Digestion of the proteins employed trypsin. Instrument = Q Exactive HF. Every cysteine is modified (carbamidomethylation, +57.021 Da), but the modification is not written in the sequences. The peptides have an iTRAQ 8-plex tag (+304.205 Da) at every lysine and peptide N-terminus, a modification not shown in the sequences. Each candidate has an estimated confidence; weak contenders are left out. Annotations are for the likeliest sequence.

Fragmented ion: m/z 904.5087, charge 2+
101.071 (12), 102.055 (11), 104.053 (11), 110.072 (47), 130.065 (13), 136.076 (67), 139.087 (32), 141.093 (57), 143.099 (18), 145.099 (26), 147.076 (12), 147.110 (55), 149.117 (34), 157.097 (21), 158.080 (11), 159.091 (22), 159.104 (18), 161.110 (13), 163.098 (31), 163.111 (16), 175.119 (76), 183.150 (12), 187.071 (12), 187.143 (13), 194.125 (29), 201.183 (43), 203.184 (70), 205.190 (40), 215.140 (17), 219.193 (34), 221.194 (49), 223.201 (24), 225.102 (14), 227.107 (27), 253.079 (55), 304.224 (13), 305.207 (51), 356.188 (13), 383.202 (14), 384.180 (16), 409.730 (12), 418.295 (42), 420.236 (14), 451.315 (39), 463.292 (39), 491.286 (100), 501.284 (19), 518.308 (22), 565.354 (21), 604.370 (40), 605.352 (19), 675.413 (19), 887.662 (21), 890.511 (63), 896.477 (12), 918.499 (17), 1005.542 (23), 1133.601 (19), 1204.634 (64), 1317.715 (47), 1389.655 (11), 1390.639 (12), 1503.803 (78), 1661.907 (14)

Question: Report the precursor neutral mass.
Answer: The calculation (m/z − 1.00728) × 2 returns 1807.003 Da.

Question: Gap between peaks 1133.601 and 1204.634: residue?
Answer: They sit 71.033 apart, and that matches alanine (A) (residue mass 71.037).

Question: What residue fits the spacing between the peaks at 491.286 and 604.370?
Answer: The interval measures 113.084 and matches leucine or isoleucine (L/I), residue mass 113.084.

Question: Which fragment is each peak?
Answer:
y1 +R	175.119
y4 +PFV	518.308
y8	890.511
y9 +D	1005.542
y10 +Q	1133.601
y11 +A	1204.634
y12 +I	1317.715
b1 +W	491.286
b2 +I	604.370
b3 +A	675.413
b5 +QD	918.499
y4-NH3	501.284
a1	463.292
imm(Q)	101.071
imm(W)	159.091

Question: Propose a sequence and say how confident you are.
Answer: WIAQDATLSPFVR [confident, 99%]

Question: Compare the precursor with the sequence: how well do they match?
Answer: The calculated m/z is 904.5040, so the error is +5.2 ppm.

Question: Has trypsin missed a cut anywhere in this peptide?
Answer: No missed sites.

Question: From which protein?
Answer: Putative chondroadherin-like protein (C7M84_004348, A0A423TKQ5), residues 483 to 495.